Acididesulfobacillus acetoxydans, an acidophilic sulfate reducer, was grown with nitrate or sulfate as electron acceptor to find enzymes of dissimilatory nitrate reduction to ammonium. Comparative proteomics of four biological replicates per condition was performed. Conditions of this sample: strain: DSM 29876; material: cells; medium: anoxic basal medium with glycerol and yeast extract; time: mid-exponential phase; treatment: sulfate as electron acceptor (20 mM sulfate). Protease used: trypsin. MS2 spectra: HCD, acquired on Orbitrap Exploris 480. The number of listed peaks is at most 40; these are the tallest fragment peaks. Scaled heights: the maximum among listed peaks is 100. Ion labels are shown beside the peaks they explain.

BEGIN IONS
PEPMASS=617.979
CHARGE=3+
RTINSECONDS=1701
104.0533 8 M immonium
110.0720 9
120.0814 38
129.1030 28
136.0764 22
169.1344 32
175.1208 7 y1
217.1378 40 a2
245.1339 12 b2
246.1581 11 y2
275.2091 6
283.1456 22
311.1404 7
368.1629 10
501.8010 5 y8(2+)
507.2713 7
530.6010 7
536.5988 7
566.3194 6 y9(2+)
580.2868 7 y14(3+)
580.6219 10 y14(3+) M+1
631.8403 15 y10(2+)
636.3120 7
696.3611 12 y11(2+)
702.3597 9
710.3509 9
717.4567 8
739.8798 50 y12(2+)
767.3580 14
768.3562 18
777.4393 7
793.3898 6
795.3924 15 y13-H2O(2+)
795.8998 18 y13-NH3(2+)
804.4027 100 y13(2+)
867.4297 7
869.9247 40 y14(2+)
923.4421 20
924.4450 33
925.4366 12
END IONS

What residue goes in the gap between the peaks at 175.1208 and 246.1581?
The gap is 71.0373, which matches alanine (A), residue mass 71.0371.

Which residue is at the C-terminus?
Arginine, R.

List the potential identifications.
  LMESEMEKLVRMEAR, confident
Probable second peptide in the scan: FYGVMEGQFR [z=2] - 311.1404: b2 | 368.1629: b3 | 507.2713: y4 | 636.3120: y5 | 767.3580: y6 | 923.4421: y8